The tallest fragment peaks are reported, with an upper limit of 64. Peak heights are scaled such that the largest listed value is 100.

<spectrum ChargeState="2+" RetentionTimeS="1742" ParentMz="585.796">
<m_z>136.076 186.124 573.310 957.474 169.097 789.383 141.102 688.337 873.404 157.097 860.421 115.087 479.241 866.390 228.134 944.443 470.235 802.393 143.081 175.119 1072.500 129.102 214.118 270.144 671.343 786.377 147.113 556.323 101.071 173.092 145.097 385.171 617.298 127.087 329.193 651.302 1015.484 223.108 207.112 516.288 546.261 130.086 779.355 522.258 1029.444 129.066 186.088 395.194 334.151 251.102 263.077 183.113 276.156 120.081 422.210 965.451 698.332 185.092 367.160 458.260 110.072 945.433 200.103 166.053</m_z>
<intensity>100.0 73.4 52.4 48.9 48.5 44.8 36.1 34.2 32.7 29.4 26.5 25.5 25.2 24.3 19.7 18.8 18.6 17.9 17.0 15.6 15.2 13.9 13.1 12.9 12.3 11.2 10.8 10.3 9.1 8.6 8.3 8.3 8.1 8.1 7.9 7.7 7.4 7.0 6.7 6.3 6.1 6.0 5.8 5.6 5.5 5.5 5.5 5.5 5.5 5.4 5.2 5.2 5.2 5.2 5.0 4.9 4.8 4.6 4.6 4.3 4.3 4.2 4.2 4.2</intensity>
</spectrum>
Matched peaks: 175.119 (y(1) +R), 516.288 (y(6)), 573.310 (y(7) +G), 688.337 (y(8) +N(deam)), 789.383 (y(9) +T), 395.194 (y(9)++), 860.421 (y(10) +A), 957.474 (y(11) +P), 479.241 (y(11)++), 214.118 (b(2) +NV), 470.235 (y(11)-H2O++), 186.124 (a(2)), 228.134 (int. GGL), 270.144 (int. PAT), 385.171 (int. PATN(deam))
Peptide call: NVPATN(deam)GGGGGLR, 0.99
Modifications: deamidation on N6
Elemental formula: C47H79N17O18
Calculated monoisotopic mass: 1169.5789 Da
Share of listed intensity explained: 40%
Cleavages seen: 7 of 12

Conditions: This sample is of Drosophila melanogaster origin. Digest: trypsin. Fragmentation: HCD; instrument: Q Exactive.